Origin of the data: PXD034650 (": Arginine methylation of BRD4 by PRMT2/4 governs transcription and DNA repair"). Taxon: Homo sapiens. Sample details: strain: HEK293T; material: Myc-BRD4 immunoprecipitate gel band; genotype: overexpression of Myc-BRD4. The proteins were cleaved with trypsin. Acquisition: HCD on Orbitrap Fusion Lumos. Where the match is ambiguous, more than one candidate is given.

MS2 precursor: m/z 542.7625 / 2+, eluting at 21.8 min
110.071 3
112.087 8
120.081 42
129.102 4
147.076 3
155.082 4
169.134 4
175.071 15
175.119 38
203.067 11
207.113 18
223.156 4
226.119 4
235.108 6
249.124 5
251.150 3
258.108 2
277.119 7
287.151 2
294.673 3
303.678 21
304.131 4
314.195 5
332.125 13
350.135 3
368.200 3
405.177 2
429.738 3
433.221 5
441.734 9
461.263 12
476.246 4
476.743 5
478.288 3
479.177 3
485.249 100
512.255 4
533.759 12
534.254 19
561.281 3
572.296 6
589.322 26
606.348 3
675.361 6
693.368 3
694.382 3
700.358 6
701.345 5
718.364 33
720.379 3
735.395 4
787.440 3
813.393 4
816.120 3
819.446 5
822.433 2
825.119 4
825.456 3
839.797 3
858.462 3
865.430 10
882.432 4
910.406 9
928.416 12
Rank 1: DSFEQFRR
Certainty: very high, 99%
Modified residues: none; Calculated mass: 1083.5098 Da; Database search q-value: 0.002; From protein: Bromodomain-containing protein 4 (BRD4, O60885); Location: 1222-1229; Protein's organism: Homo sapiens; Observed mass: 1083.510 Da; Order taken from the database: F6-R7
Fragment matches:
112.087 → immonium R-NH3
120.081 → immonium F
175.071 → a2
175.119 → y1
203.067 → b2
207.113 → int(SF-CO)
235.108 → int(SF)
249.124 → int(FE-CO)
258.108 → int(EQ)
277.119 → int(FE)
303.678 → y4^2
314.195 → y2-NH3
332.125 → b3-H2O
350.135 → b3
368.200 → y5^2
405.177 → int(FEQ)
433.221 → y6-NH3^2
441.734 → y6^2
461.263 → y3-NH3
476.246 → y7-H2O^2
478.288 → y3
479.177 → b4
485.249 → y7^2
533.759 → precursor-H2O^2
534.254 → precursor-NH3^2
561.281 → int(EQFR)
589.322 → y4-NH3
606.348 → y4
718.364 → y5-NH3
735.395 → y5
865.430 → y6-NH3
910.406 → b7